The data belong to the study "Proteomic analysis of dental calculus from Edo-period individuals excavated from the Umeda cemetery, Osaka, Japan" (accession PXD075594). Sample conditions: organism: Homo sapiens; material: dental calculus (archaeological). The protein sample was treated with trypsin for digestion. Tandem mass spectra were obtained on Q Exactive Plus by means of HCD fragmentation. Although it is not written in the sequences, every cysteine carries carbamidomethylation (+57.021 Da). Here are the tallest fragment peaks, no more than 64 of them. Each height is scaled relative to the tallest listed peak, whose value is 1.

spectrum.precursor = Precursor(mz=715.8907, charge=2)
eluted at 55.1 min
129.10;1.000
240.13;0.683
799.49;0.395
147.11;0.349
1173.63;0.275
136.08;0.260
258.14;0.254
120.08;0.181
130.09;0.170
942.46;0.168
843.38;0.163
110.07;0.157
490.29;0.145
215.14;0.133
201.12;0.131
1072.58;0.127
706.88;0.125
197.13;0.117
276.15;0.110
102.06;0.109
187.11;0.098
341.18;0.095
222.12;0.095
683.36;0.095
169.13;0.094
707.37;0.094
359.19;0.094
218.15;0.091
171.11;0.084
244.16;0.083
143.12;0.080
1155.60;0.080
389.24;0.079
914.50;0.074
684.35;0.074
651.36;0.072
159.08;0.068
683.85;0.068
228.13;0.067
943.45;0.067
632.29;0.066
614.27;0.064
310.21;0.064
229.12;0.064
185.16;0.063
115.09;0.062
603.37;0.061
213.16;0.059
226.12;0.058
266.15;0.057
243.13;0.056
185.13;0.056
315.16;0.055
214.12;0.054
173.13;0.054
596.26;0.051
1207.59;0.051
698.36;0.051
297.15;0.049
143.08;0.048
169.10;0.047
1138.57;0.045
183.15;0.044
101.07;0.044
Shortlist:
* EKTGTDPVLTLEK (99%)
Theoretical neutral mass: 1429.7664 Da
Precursor error: +0.3 ppm
Cleavages seen: 9 of 12
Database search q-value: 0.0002
Precursor neutral mass: 1429.767 Da
Peaks accounted for:
| m/z | ion |
|---|---|
| 147.11 | y1 |
| 276.15 | y2 |
| 389.24 | y3 |
| 490.29 | y4 |
| 603.37 | y5 |
| 799.49 | y7 |
| 1072.58 | y10 |
| 1173.63 | y11 |
| 651.36 | y12 2+ |
| 258.14 | b2 |
| 359.19 | b3 |
| 632.29 | b6 |
| 129.10 | y1-H2O |
| 130.09 | y1-NH3 |
| 240.13 | b2-H2O |
| 341.18 | b3-H2O |
| 614.27 | b6-H2O |
| 102.06 | a1 |
| 706.88 | precursor-H2O 2+ |
| 707.37 | precursor-NH3 2+ |
| 159.08 | internal-TG |
| 169.13 | internal-PV-CO |
| 185.16 | internal-VL-CO |
| 197.13 | internal-PV |
| 213.16 | internal-VL |
| 215.14 | internal-LT |
| 243.13 | internal-LE |
| 310.21 | internal-PVL |